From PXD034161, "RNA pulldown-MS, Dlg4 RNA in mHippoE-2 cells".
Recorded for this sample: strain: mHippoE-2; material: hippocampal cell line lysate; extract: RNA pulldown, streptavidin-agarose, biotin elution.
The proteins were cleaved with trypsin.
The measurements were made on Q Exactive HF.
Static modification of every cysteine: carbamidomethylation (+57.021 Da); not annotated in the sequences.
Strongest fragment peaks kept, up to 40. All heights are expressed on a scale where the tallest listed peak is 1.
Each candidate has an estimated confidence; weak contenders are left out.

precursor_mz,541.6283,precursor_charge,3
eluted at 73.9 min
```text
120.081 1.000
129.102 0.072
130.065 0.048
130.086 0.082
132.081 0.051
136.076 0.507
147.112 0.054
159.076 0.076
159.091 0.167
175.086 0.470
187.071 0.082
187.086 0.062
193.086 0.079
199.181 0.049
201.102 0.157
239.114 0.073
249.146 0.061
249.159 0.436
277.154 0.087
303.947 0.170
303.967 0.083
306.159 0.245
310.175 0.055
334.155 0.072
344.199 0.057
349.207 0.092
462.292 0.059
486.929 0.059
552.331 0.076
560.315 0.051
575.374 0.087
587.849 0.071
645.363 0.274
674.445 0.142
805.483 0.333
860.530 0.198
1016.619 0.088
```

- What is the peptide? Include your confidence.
  1) FWDASGVALRPLYK, probability 99%

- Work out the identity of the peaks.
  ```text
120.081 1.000 imm(F)
129.102 0.072 y1-H2O
130.065 0.048 none
130.086 0.082 y1-NH3
132.081 0.051 none
136.076 0.507 imm(Y)
147.112 0.054 y1
159.076 0.076 int AS
159.091 0.167 imm(W)
175.086 0.470 none
187.071 0.082 int DA
187.086 0.062 none
193.086 0.079 none
199.181 0.049 none
201.102 0.157 none
239.114 0.073 none
249.146 0.061 none
249.159 0.436 int LY-CO
277.154 0.087 int LY
303.947 0.170 none
303.967 0.083 none
306.159 0.245 a2
310.175 0.055 y2
334.155 0.072 b2
344.199 0.057 none
349.207 0.092 none
462.292 0.059 none
486.929 0.059 none
552.331 0.076 y10(2+)
560.315 0.051 none
575.374 0.087 none
587.849 0.071 y11(2+)
645.363 0.274 y12(2+)
674.445 0.142 none
805.483 0.333 none
860.530 0.198 y7
1016.619 0.088 y9
```

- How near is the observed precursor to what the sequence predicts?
  Referenced to the computed m/z of 541.6278, the error is +0.9 ppm.

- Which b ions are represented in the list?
  b2.

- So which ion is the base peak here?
  Peak at m/z 120.081, assigned imm(F): the immonium ion of phenylalanine.